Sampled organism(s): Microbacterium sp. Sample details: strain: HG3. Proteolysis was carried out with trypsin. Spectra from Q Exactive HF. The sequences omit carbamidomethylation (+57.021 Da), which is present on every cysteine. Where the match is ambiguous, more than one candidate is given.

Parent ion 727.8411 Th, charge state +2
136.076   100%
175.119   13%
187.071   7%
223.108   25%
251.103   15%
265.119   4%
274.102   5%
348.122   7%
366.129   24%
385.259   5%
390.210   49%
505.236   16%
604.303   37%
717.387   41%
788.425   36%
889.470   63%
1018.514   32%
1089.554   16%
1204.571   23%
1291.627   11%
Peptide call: YSDAETAIVDGASR (prob. 0.99)
Formula: C60H95N17O25 | Calculated monoisotopic mass: 1453.6685 Da | Precursor mass error: -0.6 ppm | Bonds covered: 11 of 13 | Measured neutral mass: 1453.668 Da | Residues the ladder does not order: G11-S13
Peak labels: 136.08 immonium Y, 175.12 y1, 187.07 DA internal, 223.11 a2, 251.10 b2, 274.10 SDA internal, 348.12 b3-H2O, 366.13 b3, 390.21 y4, 505.24 y5, 604.30 y6, 717.39 y7, 788.43 y8, 889.47 y9, 1018.51 y10, 1089.55 y11, 1204.57 y12, 1291.63 y13